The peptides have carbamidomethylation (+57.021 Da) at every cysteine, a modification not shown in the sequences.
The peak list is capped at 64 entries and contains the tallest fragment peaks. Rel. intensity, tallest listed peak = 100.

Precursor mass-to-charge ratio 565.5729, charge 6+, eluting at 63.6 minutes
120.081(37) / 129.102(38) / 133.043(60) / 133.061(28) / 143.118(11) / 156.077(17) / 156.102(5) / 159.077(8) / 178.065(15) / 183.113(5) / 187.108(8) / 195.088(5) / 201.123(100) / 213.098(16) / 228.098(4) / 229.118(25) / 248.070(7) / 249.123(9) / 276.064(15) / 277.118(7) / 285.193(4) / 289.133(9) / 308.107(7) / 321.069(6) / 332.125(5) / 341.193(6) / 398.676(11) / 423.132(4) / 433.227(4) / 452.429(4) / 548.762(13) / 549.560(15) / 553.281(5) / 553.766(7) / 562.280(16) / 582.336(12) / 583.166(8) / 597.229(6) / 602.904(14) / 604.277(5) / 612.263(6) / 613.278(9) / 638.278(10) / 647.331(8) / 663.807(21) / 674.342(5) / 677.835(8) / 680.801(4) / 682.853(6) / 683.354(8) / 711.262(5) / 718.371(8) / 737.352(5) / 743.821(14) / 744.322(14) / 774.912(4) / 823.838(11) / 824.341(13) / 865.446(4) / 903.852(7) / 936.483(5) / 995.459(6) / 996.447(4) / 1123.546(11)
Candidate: DIFECKTCGLTGSLCCCTECAKVCHKGH - 0.99
Formula: C135H218N42O46S7
Share of listed intensity explained: 60%
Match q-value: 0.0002
Taxon: Trichoplusia ni
Measured neutral mass: 3387.394 Da
Residues whose order the peaks leave open: D1-I2, F3-L14, C24-H25
Matched peaks:
y1 +H	156.077
y2 +G	213.098
y3 +K	341.193
y5 +CH	638.278
y6 +V	737.352
y7 +K	865.446
y7^2	433.227
y8 +A	936.483
y9^2 +C	548.762
y10^2 +E	613.278
y11^2 +T	663.807
y12^2 +C	743.821
y13^2 +C	823.838
y13^3	549.560
y14^2 +C	903.852
y14^3	602.904
b2 +DI	229.118
y2-18	195.088
y10-18^2	604.277
a2	201.123
internal TG	159.077
internal FE-28	249.123
internal FE	277.118
internal CK	289.133
internal CC	321.069
imm. F	120.081
imm. C(cam)	133.043
y12^2 M+1	744.322
y13^2 M+1	824.341

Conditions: The origin of the sample is Trichoplusia ni. Conditions of this sample: strain: High Five cells; material: purified recombinant human UBR4/KCMF1/CALM1 complex with copurified insect proteins; extract: HisTrap affinity and size-exclusion purification. Protease: Asp-N. Fragmentation by HCD; spectra measured on Orbitrap Exploris 480.